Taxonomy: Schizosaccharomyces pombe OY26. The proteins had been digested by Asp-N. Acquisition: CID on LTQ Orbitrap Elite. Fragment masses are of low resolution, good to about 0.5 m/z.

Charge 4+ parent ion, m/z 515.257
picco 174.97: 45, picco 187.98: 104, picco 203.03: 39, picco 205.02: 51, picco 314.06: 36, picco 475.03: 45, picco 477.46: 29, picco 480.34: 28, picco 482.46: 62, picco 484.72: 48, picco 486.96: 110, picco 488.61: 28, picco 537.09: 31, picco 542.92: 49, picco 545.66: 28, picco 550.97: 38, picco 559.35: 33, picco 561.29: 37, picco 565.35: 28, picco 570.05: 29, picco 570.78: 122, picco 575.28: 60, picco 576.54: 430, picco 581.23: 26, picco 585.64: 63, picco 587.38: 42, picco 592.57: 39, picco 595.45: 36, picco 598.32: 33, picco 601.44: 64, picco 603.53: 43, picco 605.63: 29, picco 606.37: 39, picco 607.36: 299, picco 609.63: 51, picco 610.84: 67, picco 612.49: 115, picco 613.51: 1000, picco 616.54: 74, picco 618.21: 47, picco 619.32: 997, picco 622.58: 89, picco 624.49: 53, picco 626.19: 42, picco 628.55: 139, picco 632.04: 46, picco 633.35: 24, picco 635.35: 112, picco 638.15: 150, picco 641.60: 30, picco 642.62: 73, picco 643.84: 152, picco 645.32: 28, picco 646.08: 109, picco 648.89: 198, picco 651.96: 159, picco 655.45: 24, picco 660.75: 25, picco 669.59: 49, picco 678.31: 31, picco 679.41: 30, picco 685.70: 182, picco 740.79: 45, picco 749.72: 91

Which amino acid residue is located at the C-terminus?
W, tryptophan.

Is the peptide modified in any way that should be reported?
No, there is none to report.

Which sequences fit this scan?
- DSETKQTVRYFKPSWW: almost certain, 99%

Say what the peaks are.
b2 at 203.03 | y1 at 205.02 | b5 at 561.29 | y4 at 575.28 | y13^3 at 576.54 | y14-H2O^3 at 613.51 | y10^2 at 685.70 | y11^2 at 749.72

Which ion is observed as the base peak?
m/z 613.51 is identified as y14-H2O^3, representing the last 14 residues (ETKQTVRYFKPSWW), charge 3+ after loss of water.